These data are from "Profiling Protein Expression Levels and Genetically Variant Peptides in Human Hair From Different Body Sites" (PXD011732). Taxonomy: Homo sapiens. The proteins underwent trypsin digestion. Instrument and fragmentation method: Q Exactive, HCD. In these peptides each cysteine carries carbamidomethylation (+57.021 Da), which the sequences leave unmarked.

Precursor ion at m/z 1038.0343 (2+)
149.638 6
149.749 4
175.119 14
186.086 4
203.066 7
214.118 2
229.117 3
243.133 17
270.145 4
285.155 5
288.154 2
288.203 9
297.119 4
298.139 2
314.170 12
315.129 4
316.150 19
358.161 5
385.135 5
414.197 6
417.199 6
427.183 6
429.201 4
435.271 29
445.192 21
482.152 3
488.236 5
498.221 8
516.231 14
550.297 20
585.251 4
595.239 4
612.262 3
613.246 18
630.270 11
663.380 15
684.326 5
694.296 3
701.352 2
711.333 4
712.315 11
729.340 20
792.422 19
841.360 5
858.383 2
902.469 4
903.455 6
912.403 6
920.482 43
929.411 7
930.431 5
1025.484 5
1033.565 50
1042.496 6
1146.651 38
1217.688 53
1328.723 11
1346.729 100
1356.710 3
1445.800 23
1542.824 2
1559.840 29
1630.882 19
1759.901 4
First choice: SDLEANVEALIQEIDFLR (99%)
Chemical formula: C91H147N23O32; Theoretical neutral mass: 2074.0582 Da; Matched intensity: 93%; Precursor neutral mass: 2074.054 Da
Matched peaks: 175.119 y1, 288.203 y2, 435.271 y3, 550.297 y4, 663.380 y5, 792.422 y6, 920.482 y7, 1033.565 y8, 1146.651 y9, 1217.688 y10, 1346.729 y11, 1445.800 y12, 1559.840 y13, 1630.882 y14, 203.066 b2, 316.150 b3, 445.192 b4, 516.231 b5, 630.270 b6, 729.340 b7, 858.383 b8, 929.411 b9, 1042.496 b10, 902.469 y7-H2O, 903.455 y7-NH3, 1328.723 y11-H2O, 1542.824 y13-NH3, 298.139 b3-H2O, 427.183 b4-H2O, 498.221 b5-H2O, 612.262 b6-H2O, 613.246 b6-NH3, 711.333 b7-H2O, 712.315 b7-NH3, 841.360 b8-NH3, 1025.484 b10-NH3, 288.154 a3, 417.199 a4, 488.236 a5, 186.086 internal AN, 214.118 internal NV, 229.117 internal DL, 243.133 internal LE, 285.155 internal ANV, 297.119 internal EAN-H2O, 314.170 internal LEA, 315.129 internal EAN, 358.161 internal DLE, 414.197 internal EANV, 429.201 internal DLEA